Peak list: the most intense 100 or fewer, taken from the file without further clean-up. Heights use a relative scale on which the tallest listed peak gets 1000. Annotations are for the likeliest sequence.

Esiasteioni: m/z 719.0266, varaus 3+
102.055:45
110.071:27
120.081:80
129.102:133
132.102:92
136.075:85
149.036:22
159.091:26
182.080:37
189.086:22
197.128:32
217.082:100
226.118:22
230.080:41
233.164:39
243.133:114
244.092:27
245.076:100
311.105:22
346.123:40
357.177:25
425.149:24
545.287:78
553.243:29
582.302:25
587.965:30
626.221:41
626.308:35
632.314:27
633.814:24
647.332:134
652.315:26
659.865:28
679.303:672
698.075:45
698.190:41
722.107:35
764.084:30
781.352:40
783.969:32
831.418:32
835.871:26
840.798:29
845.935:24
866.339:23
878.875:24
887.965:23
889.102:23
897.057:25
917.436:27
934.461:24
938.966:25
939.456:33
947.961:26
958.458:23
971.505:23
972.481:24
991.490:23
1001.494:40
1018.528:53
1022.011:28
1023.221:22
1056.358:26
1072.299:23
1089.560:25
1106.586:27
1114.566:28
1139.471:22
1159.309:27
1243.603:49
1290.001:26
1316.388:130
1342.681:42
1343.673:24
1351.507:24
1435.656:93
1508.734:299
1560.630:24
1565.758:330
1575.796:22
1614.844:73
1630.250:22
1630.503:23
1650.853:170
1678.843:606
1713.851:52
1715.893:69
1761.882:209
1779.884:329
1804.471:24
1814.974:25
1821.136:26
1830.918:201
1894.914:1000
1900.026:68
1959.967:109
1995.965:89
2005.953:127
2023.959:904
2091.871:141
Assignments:
mz,ion
132.102,y1 +I
311.105,b2 +YM(+15.99)
425.149,b3 +N
553.243,b4 +K
652.315,b5 +V
781.352,b6 +E
633.814,b10++
1508.734,b12 +LE
1565.758,b13 +G
1678.843,b14 +L
1779.884,b15 +T
1894.914,b16 +D
947.961,b16++
2023.959,b17 +E
243.133,y2-H2O
1114.566,y10-H2O
1243.603,y11-H2O
1614.844,b14-CH4SO
831.418,b14-NH3++
1715.893,b15-CH4SO
1761.882,b15-H2O
1830.918,b16-CH4SO
938.966,b16-H2O++
939.456,b16-NH3++
1959.967,b17-CH4SO
2005.953,b17-H2O
1650.853,a14
1995.965,a17
189.086,internal-ES-CO
217.082,internal-ES
245.076,internal-DE
346.123,internal-TDE
102.055,immonium E
136.075,immonium Y
Ranked matches:
- YM(+15.99)NKVELESRLEGLTDEI (0.99)
PTMs: oxidation on M2
Precursor mass error: +3.0 ppm
Bonds covered: 12 of 17
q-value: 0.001
Source protein: Keratin, type II cytoskeletal 8 (KRT8, P05787)
Protein positions: 204-221
Protein's organism: Homo sapiens
Precursor neutral mass: 2154.058 Da

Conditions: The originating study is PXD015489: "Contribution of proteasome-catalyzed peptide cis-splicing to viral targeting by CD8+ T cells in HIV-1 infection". Organism: Homo sapiens. Recorded for this sample: strain: C8166; material: T cell line cells; treatment: uninfected; extract: HLA class I-bound peptides (W6/32 immunoprecipitation). Peptides analyzed as is, no protease digest. Recorded on Orbitrap Fusion Lumos.